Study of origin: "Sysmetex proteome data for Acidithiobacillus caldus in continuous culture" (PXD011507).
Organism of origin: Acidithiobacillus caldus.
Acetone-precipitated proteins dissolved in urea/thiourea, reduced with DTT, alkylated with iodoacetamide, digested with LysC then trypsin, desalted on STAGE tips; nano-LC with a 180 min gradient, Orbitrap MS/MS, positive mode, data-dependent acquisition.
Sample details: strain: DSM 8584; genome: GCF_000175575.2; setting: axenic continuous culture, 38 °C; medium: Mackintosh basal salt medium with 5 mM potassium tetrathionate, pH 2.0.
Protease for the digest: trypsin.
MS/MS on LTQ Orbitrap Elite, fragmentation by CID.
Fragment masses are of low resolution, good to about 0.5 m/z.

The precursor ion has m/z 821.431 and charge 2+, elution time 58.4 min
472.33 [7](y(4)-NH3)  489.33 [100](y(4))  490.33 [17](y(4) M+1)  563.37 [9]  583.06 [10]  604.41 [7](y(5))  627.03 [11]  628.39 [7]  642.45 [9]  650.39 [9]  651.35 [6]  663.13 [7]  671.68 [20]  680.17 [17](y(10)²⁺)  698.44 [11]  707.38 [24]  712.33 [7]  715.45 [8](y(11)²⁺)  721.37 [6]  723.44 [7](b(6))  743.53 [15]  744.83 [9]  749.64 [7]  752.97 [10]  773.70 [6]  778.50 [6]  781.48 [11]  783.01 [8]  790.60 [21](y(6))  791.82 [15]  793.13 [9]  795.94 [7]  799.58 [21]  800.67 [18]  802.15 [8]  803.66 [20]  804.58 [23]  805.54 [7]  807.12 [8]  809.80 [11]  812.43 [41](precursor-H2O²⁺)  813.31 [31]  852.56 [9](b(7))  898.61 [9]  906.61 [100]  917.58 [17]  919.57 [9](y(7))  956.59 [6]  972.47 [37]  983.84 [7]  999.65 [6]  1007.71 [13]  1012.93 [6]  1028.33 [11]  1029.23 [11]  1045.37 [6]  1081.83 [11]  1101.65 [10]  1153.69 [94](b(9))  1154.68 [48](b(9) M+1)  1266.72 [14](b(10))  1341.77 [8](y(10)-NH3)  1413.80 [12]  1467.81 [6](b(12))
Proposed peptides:
- VIAPWREWDLNSR	0.99
Mods: none
Explained intensity: 39%
Backbone bonds with an ion: 8 of 12
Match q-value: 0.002
Species: Acidithiobacillus caldus
Measured neutral mass: 1640.847 Da